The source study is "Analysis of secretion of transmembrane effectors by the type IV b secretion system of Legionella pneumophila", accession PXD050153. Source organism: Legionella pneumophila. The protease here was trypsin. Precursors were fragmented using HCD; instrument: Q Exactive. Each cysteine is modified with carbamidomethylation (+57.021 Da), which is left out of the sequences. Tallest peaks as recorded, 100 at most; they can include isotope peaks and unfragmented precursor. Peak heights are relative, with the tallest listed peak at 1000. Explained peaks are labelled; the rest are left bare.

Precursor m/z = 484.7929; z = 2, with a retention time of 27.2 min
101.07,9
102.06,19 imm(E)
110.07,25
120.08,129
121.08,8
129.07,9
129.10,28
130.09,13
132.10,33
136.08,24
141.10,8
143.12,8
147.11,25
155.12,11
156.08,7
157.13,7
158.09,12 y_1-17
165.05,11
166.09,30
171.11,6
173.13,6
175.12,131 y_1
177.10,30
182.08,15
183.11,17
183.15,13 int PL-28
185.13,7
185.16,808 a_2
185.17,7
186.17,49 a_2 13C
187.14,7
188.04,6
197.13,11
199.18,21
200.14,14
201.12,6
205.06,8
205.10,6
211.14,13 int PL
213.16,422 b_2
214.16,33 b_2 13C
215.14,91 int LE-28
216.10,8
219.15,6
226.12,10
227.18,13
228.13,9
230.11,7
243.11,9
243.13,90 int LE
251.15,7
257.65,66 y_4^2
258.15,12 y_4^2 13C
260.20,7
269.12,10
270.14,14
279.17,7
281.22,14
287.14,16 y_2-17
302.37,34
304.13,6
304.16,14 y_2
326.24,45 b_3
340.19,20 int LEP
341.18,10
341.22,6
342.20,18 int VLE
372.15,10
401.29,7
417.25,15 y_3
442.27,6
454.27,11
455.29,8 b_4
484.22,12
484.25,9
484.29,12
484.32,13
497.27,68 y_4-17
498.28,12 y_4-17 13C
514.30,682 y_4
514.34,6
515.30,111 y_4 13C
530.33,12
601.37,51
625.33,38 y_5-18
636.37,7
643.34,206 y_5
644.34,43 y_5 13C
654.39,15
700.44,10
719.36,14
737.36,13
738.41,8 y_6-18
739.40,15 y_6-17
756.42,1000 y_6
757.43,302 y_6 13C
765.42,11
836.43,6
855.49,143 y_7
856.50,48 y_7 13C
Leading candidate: IVLEPLER
Estimated probability: 99%
Formula: C44H77N11O13; Error: +1.0 ppm; Matched intensity: 83%; Cleavages seen: 7 of 7; Protein match: DNA-directed RNA polymerase subunit alpha (rpoA, Q5ZYL8); Position in protein: 26-33; Order taken from the database: none